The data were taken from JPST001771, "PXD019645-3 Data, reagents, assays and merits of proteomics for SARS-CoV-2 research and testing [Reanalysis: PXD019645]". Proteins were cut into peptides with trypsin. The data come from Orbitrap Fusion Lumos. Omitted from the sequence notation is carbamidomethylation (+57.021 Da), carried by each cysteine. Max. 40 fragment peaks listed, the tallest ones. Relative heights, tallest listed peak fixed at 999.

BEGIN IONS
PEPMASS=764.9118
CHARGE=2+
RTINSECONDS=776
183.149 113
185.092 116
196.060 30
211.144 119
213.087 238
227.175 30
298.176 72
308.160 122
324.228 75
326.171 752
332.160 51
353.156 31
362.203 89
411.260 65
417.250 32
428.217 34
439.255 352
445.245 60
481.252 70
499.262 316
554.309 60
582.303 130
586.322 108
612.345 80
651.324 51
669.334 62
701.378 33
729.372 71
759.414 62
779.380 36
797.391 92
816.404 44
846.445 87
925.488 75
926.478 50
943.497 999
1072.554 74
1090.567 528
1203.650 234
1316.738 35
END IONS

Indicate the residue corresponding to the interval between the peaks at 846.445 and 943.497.
The peaks are 97.052 apart, matching proline (P) with residue mass 97.053.

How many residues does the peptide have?
13 residues.

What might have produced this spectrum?
DPILFPSFIHSQK, probability 0.99

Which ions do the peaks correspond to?
183.149	int PI-28
185.092	a2
211.144	int PI
213.087	b2
227.175	int IL
298.176	a3
308.160	b3-18
324.228	int PIL
326.171	b3
332.160	int FPS
353.156	int HSQ
362.203	y3
411.260	a4
439.255	b4
445.245	int LFPS
481.252	y4-18
499.262	y4
582.303	int PSFIH
586.322	b5
612.345	y5
669.334	int PSFIHS
759.414	y6
846.445	y7
925.488	y8-18
926.478	y8-17
943.497	y8
1072.554	y9-18
1090.567	y9
1203.650	y10
1316.738	y11

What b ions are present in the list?
b2, b3, b4 and b5.

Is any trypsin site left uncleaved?
Missed sites: 0.

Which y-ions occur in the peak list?
y3, y4, y5, y6, y7, y8, y9, y10 and y11.